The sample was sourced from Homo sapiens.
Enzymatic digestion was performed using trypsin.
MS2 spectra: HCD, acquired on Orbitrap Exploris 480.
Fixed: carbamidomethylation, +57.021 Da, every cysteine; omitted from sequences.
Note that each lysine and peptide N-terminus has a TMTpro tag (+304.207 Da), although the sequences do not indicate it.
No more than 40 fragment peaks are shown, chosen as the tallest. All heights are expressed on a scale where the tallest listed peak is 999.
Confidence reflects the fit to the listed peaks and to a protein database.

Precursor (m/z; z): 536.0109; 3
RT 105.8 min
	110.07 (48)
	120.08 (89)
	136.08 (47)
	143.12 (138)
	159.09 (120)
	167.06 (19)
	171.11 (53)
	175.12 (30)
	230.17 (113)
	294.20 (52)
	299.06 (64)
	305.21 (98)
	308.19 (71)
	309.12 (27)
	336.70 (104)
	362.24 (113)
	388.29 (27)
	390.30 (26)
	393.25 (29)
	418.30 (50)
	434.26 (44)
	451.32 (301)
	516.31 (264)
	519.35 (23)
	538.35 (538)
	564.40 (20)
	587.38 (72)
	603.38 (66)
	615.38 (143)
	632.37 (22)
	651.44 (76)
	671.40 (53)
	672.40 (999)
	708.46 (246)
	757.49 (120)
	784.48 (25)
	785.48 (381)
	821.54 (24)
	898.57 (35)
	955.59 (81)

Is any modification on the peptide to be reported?
No reportable modification.

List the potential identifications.
  GPGVGLLGISK (99%)

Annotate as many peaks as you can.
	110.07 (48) unassigned
	120.08 (89) unassigned
	136.08 (47) unassigned
	143.12 (138) internal GL-CO
	159.09 (120) unassigned
	167.06 (19) unassigned
	171.11 (53) internal GL
	175.12 (30) unassigned
	230.17 (113) unassigned
	294.20 (52) unassigned
	299.06 (64) unassigned
	305.21 (98) cleaved tag
	308.19 (71) unassigned
	309.12 (27) unassigned
	336.70 (104) unassigned
	362.24 (113) b1
	388.29 (27) unassigned
	390.30 (26) unassigned
	393.25 (29) unassigned
	418.30 (50) unassigned
	434.26 (44) unassigned
	451.32 (301) y1
	516.31 (264) b3
	519.35 (23) unassigned
	538.35 (538) y2
	564.40 (20) unassigned
	587.38 (72) a4
	603.38 (66) unassigned
	615.38 (143) b4
	632.37 (22) unassigned
	651.44 (76) y3
	671.40 (53) unassigned
	672.40 (999) b5
	708.46 (246) y4
	757.49 (120) a6
	784.48 (25) unassigned
	785.48 (381) b6
	821.54 (24) y5
	898.57 (35) b7
	955.59 (81) b8